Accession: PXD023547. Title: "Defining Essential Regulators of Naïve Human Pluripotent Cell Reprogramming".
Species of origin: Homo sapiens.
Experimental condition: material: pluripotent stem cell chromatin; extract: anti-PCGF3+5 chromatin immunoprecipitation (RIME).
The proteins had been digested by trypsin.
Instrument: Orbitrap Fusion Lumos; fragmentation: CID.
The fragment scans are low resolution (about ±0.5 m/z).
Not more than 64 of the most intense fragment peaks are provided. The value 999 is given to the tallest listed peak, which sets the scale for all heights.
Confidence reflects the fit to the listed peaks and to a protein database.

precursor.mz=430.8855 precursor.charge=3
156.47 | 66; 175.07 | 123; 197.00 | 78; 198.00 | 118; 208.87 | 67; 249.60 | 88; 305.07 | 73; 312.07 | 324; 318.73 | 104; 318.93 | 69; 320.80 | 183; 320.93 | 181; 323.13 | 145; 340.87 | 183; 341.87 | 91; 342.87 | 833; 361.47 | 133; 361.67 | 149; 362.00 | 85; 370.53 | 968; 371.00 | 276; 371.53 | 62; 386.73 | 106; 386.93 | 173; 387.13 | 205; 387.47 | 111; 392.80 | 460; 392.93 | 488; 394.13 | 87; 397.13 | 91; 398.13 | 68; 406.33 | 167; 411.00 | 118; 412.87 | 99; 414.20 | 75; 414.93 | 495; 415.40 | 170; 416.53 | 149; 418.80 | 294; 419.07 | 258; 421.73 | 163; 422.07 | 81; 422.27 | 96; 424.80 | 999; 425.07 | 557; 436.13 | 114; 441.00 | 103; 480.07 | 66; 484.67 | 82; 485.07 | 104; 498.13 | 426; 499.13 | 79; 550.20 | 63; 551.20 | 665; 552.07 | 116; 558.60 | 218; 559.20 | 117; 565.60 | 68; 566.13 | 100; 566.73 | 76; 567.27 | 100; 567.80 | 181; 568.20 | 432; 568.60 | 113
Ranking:
#1 (tmtpro)-MDK(glut)GEHR (fairly high, 90%)
Mods: a TMTpro tag on the N-terminus and glutarylation on K3
Calculated mass: 1289.6359 Da
Matched intensity: 31%
Bond coverage: 6 of 6
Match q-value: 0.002
Observed mass: 1289.635 Da
Order not fixed by the main ion series: none
Labelled peaks: 175.07 = y1; 312.07 = y2; 156.47 = y2++; 441.00 = y3; 498.13 = y4; 249.60 = y4++; 370.53 = y5++; 436.13 = b1; 551.20 = b2; 424.80 = prec-H2O+++; 499.13 = y4 isotope; 552.07 = b2 isotope